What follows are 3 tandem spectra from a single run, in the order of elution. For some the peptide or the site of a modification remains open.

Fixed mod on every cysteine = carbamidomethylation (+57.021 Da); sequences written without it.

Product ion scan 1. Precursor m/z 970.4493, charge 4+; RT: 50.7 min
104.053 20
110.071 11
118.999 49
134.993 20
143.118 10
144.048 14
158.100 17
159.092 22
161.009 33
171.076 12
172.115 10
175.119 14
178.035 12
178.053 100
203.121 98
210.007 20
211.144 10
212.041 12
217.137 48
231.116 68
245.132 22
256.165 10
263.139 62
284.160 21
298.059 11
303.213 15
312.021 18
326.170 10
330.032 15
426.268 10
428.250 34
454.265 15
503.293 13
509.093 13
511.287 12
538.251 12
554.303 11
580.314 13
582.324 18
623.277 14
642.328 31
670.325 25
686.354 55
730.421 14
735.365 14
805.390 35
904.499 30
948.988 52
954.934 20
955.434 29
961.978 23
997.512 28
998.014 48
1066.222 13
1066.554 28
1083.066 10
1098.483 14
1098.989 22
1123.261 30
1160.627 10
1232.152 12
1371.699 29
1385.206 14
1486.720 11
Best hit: no confident match

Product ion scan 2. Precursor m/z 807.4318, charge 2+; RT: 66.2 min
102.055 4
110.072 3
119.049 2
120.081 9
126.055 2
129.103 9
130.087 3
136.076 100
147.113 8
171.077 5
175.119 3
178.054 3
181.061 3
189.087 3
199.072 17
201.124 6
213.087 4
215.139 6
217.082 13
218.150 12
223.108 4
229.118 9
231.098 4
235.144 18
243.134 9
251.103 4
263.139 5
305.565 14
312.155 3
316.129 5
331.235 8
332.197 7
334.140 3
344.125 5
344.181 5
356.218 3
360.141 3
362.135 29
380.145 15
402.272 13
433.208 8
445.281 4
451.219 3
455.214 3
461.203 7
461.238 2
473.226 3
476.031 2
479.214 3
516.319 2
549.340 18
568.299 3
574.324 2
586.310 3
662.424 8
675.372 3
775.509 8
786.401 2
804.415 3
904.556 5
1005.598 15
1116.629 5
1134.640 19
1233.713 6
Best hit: no reliable match

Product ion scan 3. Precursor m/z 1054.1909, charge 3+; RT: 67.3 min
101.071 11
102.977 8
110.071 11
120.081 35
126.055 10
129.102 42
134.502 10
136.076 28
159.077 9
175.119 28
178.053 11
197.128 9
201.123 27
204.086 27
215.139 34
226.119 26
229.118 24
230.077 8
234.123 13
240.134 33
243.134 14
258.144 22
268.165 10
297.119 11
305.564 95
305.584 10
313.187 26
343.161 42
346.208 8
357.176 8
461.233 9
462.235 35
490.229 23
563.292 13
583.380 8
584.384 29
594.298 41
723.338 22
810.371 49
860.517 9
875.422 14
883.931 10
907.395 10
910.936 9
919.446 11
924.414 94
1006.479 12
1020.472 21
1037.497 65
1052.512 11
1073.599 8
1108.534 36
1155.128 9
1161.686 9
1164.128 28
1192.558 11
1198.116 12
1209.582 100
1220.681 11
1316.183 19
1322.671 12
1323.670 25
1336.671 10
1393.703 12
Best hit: no confident match

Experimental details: The material is from Mus musculus. Sample details: treatment: pulsed SILAC heavy lysine diet. Protein cleavage by trypsin. Fragmentation: HCD.